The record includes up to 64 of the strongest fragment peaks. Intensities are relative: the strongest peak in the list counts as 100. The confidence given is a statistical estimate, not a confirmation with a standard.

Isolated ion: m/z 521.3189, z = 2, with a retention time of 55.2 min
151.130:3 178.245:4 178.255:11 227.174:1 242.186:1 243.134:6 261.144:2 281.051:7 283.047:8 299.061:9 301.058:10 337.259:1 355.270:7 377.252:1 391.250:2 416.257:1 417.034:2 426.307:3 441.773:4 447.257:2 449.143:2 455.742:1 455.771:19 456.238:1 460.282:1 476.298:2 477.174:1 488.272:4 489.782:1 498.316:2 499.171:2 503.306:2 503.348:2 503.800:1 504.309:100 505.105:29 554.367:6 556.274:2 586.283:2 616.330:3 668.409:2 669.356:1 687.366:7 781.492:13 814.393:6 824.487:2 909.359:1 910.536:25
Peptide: KLIAQNLEL (confidence 0.99)
Modifications: none | Elemental formula: C47H84N12O14 | Monoisotopic mass: 1040.6230 Da | Explained intensity: 32% | Bond coverage: 7 of 8 | From protein: Kinesin-like protein KIF11 (KIF11, P52732) | Position in protein: 890-898 | Taxon: Homo sapiens | Neutral mass: 1040.623 Da
Assigned peaks:
mz,ion
261.144,y2
488.272,y4
616.330,y5
687.366,y6
242.186,b2
355.270,b3
426.307,b4
554.367,b5
668.409,b6
781.492,b7
391.250,b7^2
910.536,b8
455.771,b8^2
243.134,y2-H2O
669.356,y6-H2O
337.259,b3-H2O
447.257,b8-NH3^2

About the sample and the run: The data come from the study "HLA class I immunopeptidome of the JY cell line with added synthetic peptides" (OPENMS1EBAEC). In terms of species, the sample is from Homo sapiens. Recorded for this sample: strain: JY cell line. Proteolytic digestion was not part of the sample preparation. Note that fragmentation was by CID.